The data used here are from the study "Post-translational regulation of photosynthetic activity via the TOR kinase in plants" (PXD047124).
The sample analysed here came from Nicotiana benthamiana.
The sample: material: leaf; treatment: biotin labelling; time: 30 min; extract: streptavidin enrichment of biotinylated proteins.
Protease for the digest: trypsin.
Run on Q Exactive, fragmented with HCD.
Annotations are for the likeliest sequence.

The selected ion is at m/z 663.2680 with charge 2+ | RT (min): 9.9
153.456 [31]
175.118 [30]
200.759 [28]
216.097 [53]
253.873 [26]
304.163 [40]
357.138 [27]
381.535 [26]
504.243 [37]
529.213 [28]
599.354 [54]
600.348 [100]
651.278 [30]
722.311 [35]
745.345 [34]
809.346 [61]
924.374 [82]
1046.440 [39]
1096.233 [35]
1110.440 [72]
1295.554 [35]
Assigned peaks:
175.118: y1
216.097: b2
304.163: y2
504.243: y4
651.278: y5
722.311: y6
745.345: y7-CH4SO
809.346: y7
924.374: y8
1046.440: y10-CH4SO
1110.440: y10
Putative IDs:
1. TNGEDSAM(+15.99)AEER | 0.99
Elemental formula: C49H80N16O25S; Calculated mass: 1324.5201 Da; Precursor error: +1.0 ppm; Cleavages seen: 8 of 11; Precursor neutral mass: 1324.521 Da; Order not shown by the fragments: T1-N2, G3-E4, A9-E10